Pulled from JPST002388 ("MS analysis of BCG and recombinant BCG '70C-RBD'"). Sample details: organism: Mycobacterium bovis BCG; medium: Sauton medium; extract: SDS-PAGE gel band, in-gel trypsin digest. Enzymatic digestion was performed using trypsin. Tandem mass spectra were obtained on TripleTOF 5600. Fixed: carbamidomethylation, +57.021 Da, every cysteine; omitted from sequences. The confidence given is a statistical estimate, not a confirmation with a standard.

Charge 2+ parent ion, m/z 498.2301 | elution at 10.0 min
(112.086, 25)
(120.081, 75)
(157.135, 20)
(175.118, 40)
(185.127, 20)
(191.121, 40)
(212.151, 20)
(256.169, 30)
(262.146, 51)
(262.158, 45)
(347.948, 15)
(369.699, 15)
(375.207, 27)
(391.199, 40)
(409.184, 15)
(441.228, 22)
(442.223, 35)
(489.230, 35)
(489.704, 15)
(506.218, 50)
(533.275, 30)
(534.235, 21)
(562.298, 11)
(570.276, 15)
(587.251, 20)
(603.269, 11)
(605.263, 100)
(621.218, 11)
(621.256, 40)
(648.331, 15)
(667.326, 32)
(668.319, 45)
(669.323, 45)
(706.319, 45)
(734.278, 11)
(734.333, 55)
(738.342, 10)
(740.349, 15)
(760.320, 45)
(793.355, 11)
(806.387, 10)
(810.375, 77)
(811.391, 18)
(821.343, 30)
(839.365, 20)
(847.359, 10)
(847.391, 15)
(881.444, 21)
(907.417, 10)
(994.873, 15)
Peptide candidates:
1) AFRDDESR | 99%
Chemical formula: C40H62N14O16
Error: -1.2 ppm
Share of listed intensity explained: 53%
Cleavages seen: 5 of 7
Neutral mass: 994.446 Da
Matched peaks: 112.086 = imm(R-17) | 120.081 = imm(F) | 175.118 = y1 | 191.121 = a2 | 262.146 = y2 | 375.207 = b3 | 391.199 = y3 | 489.230 = precursor-18^2 | 489.704 = precursor-17^2 | 506.218 = y4 | 534.235 = int FRDD | 587.251 = b5-18 | 605.263 = b5 | 621.256 = y5 | 706.319 = a6 | 734.333 = b6 | 760.320 = y6-17 | 793.355 = a7 | 821.343 = b7 | 907.417 = y7-17